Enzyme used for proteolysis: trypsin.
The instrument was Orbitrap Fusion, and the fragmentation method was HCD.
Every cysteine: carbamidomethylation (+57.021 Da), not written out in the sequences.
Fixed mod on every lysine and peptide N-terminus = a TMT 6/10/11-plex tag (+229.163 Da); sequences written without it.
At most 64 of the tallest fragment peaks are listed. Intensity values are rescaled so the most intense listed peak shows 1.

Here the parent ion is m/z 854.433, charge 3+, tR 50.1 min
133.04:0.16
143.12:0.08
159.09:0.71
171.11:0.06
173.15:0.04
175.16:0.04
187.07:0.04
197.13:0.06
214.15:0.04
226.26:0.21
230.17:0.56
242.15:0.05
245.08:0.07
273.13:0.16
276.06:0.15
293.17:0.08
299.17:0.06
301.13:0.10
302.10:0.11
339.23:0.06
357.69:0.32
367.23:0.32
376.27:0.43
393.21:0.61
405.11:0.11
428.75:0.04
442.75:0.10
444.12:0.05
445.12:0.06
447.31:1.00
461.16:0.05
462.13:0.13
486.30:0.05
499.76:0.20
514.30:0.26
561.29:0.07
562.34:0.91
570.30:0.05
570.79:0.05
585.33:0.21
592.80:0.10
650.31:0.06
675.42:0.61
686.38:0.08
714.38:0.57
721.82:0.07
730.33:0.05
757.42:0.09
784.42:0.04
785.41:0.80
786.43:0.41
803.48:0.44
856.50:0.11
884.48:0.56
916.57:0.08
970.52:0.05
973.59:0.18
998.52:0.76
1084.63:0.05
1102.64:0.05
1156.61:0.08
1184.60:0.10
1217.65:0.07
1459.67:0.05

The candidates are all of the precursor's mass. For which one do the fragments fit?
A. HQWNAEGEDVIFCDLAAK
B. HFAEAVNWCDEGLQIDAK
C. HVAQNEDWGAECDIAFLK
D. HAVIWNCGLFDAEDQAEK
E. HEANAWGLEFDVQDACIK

B, HFAEAVNWCDEGLQIDAK.

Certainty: high, 99%
Annotation:
- 447.31: y2
- 562.34: y3
- 785.41: b5
- 998.52: b7
- 159.09: immonium W
- 675.42: y4
- 393.21: b5^2
- 714.38: b4
- 884.48: b6
- 230.17: tag ion
- 803.48: y5
- 376.27: y1
- 357.69: b4^2
- 367.23: b1
- 514.30: b2
- 585.33: b3
- 499.76: b7^2
- 973.59: y7
- 273.13: internal-NW-28
- 133.04: immonium C(cam)
- 276.06: internal-CD
- 302.10: internal-DEG
- 405.11: internal-CDE
- 592.80: b8^2
- 301.13: internal-NW
- 1184.60: b8
- 442.75: b6^2
- 757.42: a5
- 916.57: y6
- 686.38: a4
- 143.12: internal-AV-28
- 293.17: b3^2
- 1156.61: a8
- 1217.65: y9
- 721.82: b10-17^2
- 245.08: internal-DE
- 299.17: internal-GLQ
- 171.11: internal-AV
- 339.23: a1
- 1102.64: y8
- 730.33: b10^2
- 242.15: internal-LQ
- 1459.67: b10
- 461.16: internal-NWC
- 486.30: a2
- 214.15: internal-LQ-28
- 187.07: internal-EG